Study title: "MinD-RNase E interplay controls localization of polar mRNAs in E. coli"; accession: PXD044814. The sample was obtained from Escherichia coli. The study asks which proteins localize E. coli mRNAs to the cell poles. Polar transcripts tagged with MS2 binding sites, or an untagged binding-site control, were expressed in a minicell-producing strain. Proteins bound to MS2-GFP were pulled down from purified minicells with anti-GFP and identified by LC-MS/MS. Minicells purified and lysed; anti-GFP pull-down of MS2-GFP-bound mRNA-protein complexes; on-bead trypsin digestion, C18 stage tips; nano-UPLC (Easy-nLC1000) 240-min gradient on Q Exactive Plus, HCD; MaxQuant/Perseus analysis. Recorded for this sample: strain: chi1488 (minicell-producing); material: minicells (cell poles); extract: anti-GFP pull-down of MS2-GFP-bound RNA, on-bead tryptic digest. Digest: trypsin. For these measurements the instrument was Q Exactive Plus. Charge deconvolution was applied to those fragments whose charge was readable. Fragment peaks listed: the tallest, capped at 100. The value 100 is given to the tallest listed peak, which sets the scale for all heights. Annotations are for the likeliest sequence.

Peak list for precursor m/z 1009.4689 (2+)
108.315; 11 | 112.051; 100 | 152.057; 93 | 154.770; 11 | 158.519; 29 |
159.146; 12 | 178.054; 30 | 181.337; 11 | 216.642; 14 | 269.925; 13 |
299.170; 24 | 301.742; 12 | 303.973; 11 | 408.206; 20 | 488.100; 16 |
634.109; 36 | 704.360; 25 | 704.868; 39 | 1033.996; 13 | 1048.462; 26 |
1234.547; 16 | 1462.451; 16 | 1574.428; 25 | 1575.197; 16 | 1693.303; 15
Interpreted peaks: 1048.462 y8, 1234.547 y10 +SV, 299.170 b3 +ALN
Hits: {"ALNVEEQSVQETEQEER": "60%"}
Precursor neutral mass: 2016.923 Da